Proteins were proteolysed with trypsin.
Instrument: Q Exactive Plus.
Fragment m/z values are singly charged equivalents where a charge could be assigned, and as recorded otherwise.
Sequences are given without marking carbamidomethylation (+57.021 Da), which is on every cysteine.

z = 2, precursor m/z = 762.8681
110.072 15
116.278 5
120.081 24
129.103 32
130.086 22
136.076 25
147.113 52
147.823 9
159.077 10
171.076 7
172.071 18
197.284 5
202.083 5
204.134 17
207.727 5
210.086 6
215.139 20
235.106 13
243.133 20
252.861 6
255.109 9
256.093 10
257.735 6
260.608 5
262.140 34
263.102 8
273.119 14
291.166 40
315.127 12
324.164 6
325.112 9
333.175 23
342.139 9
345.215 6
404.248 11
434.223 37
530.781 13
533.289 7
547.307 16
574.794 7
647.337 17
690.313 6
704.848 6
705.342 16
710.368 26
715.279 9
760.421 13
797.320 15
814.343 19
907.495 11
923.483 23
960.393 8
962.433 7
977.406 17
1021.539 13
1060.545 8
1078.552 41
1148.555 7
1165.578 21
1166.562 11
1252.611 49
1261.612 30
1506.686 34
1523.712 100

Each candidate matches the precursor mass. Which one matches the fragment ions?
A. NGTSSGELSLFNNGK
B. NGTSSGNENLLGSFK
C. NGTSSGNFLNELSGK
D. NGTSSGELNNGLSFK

(C)
Matched ions (b and y): 8 for A, 8 for B, 14 for C and 7 for D.

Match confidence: almost certain, 99%
Fragment assignments:
m/z 147.113: y1
m/z 204.134: y2
m/z 291.166: y3
m/z 404.248: y4
m/z 533.289: y5
m/z 647.337: y6
m/z 760.421: y7
m/z 907.495: y8
m/z 1021.539: y9
m/z 1078.552: y10
m/z 1165.578: y11
m/z 1252.611: y12
m/z 172.071: b2
m/z 273.119: b3
m/z 129.103: y1-H2O
m/z 130.086: y1-NH3
m/z 1060.545: y10-H2O
m/z 530.781: y10-H2O++
m/z 1148.555: y11-NH3
m/z 255.109: b3-H2O
m/z 256.093: b3-NH3
m/z 342.139: b4-H2O
m/z 120.081: imm F